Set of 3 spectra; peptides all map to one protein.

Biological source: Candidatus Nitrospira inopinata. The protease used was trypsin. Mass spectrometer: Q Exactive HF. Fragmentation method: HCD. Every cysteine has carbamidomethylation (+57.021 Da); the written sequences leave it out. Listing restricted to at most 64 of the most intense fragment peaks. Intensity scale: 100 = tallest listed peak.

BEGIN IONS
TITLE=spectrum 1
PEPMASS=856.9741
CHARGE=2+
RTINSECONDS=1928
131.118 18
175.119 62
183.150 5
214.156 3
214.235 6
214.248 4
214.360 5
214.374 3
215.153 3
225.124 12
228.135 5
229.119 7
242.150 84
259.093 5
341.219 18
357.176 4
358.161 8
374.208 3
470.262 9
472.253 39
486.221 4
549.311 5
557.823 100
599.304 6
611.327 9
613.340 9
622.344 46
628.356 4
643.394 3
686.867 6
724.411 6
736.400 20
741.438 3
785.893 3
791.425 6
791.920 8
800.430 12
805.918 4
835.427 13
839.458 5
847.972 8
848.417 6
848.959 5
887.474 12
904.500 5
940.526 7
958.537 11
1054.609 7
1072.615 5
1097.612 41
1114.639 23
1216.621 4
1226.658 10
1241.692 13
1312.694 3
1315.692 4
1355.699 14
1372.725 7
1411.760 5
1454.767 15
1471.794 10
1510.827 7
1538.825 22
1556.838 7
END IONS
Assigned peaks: 175.119 y1, 472.253 y4, 628.356 y5, 741.438 y6, 904.500 y7, 1114.639 y9, 557.823 y9++, 622.344 y10++, 1372.725 y11, 686.867 y11++, 1471.794 y12, 736.400 y12++, 800.430 y13++, 242.150 b2, 341.219 b3, 470.262 b4, 599.304 b5, 1241.692 b10, 1538.825 b13, 611.327 y5-NH3, 724.411 y6-NH3, 887.474 y7-NH3, 1097.612 y9-NH3, 549.311 y9-NH3++, 1226.658 y10-NH3, 613.340 y10-H2O++, 1355.699 y11-NH3, 1454.767 y12-NH3, 791.920 y13-NH3++, 225.124 b2-NH3, 791.425 b7-H2O, 214.156 a2, 1510.827 a13, 847.972 p-H2O++, 228.135 internal-QV, 229.119 internal-VE, 259.093 internal-EE, 357.176 internal-QVE, 358.161 internal-VEE, 374.208 internal-PIY, 486.221 internal-QVEE, 643.394 internal-PIYIR
Candidate sequences:
* IQVEEPIYIRPAER: 0.99

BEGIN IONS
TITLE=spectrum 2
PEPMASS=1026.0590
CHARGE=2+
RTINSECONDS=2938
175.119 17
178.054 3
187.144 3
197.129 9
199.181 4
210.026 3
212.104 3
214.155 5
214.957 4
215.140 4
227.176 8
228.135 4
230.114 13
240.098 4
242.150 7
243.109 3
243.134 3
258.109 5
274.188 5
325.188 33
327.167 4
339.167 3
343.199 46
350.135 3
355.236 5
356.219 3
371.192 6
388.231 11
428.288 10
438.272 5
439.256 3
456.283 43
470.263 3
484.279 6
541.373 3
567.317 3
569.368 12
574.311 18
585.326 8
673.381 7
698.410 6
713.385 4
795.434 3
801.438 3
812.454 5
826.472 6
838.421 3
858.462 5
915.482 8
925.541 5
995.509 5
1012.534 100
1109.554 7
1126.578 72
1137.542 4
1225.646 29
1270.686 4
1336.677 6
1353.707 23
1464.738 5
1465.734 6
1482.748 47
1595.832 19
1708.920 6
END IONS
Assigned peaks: 175.119 y1, 274.188 y2, 388.231 y3, 574.311 y4, 673.381 y5, 801.438 y6, 858.462 y7, 915.482 y8, 1012.534 y9, 1126.578 y10, 1225.646 y11, 1353.707 y12, 1482.748 y13, 1595.832 y14, 1708.920 y15, 215.140 b2, 343.199 b3, 456.283 b4, 569.368 b5, 698.410 b6, 826.472 b7, 925.541 b8, 995.509 y9-NH3, 1109.554 y10-NH3, 1336.677 y12-NH3, 1464.738 y13-H2O, 1465.734 y13-NH3, 197.129 b2-H2O, 325.188 b3-H2O, 438.272 b4-H2O, 439.256 b4-NH3, 187.144 a2, 428.288 a4, 541.373 a5, 199.181 internal-LI-CO, 212.104 internal-NP, 214.155 internal-QL-CO, 227.176 internal-LI, 228.135 internal-QV, 230.114 internal-TQ, 240.098 internal-EQ-H2O, 242.150 internal-QL, 243.109 internal-GGQ, 243.134 internal-IE, 258.109 internal-EQ, 355.236 internal-QLI, 356.219 internal-LIE, 371.192 internal-IEQ, 470.263 internal-IEQV, 484.279 internal-QLIE
Candidate sequences:
* ITQLIEQVNPGGQVWNVR: 0.99

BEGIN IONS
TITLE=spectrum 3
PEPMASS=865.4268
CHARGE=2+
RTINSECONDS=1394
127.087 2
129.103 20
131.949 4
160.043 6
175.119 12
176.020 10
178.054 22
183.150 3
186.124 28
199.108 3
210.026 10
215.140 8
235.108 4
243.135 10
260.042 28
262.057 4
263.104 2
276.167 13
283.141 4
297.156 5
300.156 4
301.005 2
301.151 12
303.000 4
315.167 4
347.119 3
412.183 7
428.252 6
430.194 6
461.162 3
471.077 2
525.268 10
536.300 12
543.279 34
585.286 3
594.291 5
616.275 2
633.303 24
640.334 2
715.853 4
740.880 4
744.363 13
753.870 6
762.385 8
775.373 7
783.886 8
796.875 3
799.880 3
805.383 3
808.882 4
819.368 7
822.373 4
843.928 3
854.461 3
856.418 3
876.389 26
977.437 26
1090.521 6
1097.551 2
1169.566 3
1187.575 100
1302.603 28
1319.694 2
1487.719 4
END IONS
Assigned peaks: 175.119 y1, 276.167 y2, 633.303 y5, 819.368 y7, 876.389 y8, 977.437 y9, 1090.521 y10, 1187.575 y11, 594.291 y11++, 1302.603 y12, 715.853 y13++, 1487.719 y14, 744.363 y14++, 808.882 y15++, 243.135 b2, 300.156 b3, 428.252 b4, 543.279 b5, 640.334 b6, 854.461 b8, 1097.551 b11, 616.275 y5-NH3, 1169.566 y11-H2O, 585.286 y11-H2O++, 799.880 y15-H2O++, 525.268 b5-H2O, 215.140 a2, 856.418 p-H2O++, 186.124 internal-GK, 297.156 internal-EGK-H2O, 301.151 internal-GKD, 315.167 internal-EGK, 430.194 internal-EGKD
Candidate sequences:
* IEGKDPLTGGEPMETR: 0.99

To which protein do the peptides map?
Nitrate oxidoreductase, beta subunit (nxrB, A0A0S4KR75).

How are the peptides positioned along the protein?
ITQLIEQVNPGGQVWNVR (79-96), IEGKDPLTGGEPMETR (253-268), IQVEEPIYIRPAER (412-425).

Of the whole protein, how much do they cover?
48 of 429 residues (11%).